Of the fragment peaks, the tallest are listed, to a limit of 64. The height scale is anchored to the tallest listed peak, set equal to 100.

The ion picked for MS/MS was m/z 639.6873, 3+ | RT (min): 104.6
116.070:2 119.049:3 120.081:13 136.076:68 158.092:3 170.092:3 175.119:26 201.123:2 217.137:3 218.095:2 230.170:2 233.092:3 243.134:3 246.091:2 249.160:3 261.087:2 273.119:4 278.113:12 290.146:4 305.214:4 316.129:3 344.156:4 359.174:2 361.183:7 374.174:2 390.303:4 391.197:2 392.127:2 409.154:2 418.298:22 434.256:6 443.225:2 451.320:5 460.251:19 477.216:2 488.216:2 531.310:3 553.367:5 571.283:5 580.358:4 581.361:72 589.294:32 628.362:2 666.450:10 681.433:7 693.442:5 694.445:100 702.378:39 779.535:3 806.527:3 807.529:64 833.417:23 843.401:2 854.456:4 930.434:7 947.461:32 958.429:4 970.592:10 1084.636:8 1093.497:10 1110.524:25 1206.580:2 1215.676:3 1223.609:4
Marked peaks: y1 +R = 175.119 | y2 +D = 290.146 | y3 +A = 361.183 | y4 +V = 460.251 | y5 +E = 589.294 | y6 +L = 702.378 | y7 +M = 833.417 | y8 +N = 947.461 | y9 +Y = 1110.524 | y10 +I = 1223.609 | b1 +(tmtpro)-L = 418.298 | b2 +Y = 581.361 | b3 +I = 694.445 | b4 +I = 807.529 | b5 +Y = 970.592 | b6 +N = 1084.636 | b7 +M = 1215.676 | y1-NH3 = 158.092 | y2-NH3 = 273.119 | y3-NH3 = 344.156 | y4-NH3 = 443.225 | y5-H2O = 571.283 | y8-NH3 = 930.434 | y9-NH3 = 1093.497 | y10-NH3 = 1206.580 | a1 = 390.303 | a2 = 553.367 | a3 = 666.450 | a4 = 779.535 | internal-NM-CO = 218.095 | internal-LE = 243.134 | internal-NM = 246.091 | internal-YN = 278.113 | internal-NML = 359.174 | internal-MLE = 374.174 | internal-IYN = 391.197 | internal-YNM = 409.154 | internal-NMLE = 488.216 | Y immonium = 136.076 | intact tag = 305.214
Peptide call: (tmtpro)-LYIIYNMLEVADR
P(correct): 99%
Cleavages seen: 12 of 12; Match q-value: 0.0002; Taxon: Rattus norvegicus; Order not shown by the fragments: none

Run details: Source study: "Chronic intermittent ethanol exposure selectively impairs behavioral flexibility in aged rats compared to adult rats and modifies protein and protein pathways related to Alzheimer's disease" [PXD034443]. Organism(s): Rattus norvegicus. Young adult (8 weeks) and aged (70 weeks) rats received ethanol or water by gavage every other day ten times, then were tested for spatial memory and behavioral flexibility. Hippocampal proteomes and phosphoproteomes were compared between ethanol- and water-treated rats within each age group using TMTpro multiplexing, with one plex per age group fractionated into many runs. Sample details: material: hippocampus; time: young adult (8 weeks old at start); tmt mix: ethanol gavage and water gavage rats; fraction: 21. Protease for the digest: trypsin. These spectra were measured on Q Exactive HF.